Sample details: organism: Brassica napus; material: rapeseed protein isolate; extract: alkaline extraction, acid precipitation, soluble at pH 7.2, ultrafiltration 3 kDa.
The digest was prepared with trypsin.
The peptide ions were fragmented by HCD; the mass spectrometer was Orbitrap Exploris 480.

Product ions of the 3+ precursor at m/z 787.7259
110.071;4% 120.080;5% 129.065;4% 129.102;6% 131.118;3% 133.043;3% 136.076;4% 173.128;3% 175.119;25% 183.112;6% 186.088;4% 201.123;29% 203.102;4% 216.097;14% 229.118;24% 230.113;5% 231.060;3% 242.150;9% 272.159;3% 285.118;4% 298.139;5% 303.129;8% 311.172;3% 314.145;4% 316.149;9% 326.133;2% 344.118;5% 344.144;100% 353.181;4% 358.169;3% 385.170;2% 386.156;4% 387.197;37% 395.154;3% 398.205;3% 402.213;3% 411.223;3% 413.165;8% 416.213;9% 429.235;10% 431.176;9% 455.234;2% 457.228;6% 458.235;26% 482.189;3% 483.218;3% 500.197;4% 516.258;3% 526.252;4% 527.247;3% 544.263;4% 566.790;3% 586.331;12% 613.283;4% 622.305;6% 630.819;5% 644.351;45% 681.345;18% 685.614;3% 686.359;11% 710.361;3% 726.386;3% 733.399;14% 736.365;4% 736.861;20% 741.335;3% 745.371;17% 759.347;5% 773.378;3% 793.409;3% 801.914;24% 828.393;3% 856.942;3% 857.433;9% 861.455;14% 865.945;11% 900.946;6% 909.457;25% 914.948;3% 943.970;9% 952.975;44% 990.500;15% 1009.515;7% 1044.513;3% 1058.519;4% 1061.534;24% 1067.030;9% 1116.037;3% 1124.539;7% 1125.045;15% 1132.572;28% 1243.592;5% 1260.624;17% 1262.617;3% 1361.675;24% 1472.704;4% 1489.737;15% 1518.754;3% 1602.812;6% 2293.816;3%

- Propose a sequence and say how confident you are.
  IDDLSSQLQTQAAEQFKAPDR
Confidence in the match: high

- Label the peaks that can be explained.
  120.080 imm. F, 175.119 y1, 201.123 a2, 216.097 int(SQ), 229.118 b2, 230.113 int(QT), 231.060 int(DD), 242.150 int(QL), 285.118 int(SSQ-H2O), 303.129 int(SSQ), 316.149 a3, 326.133 b3-H2O, 344.144 b3, 358.169 int(QTQ), 387.197 y3, 416.213 int(LSSQ), 429.235 a4, 431.176 int(DDLS), 457.228 b4, 458.235 y4, 526.252 b5-H2O, 544.263 b5, 566.790 y10 2+, 586.331 y5, 613.283 b6-H2O, 622.305 y11-NH3 2+, 630.819 y11 2+, 681.345 y12 2+, 733.399 y6, 736.365 y13-H2O 2+, 736.861 y13-NH3 2+, 741.335 b7-H2O, 745.371 y13 2+, 759.347 b7, 793.409 y14-NH3 2+, 801.914 y14 2+, 856.942 y15-H2O 2+, 857.433 y15-NH3 2+, 861.455 y7, 865.945 y15 2+, 900.946 y16-NH3 2+, 909.457 y16 2+, 952.975 y17 2+, 990.500 y8, 1009.515 y18 2+, 1044.513 y9-NH3, 1058.519 y19-NH3 2+, 1061.534 y9, 1067.030 y19 2+, 1116.037 y20-NH3 2+, 1124.539 y20 2+, 1125.045 y20 2+ M+1, 1132.572 y10, 1243.592 y11-NH3, 1260.624 y11, 1361.675 y12, 1472.704 y13-NH3, 1489.737 y13, 1602.812 y14

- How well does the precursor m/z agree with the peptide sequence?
  A theoretical m/z of 787.7275 puts the error at -2.1 ppm.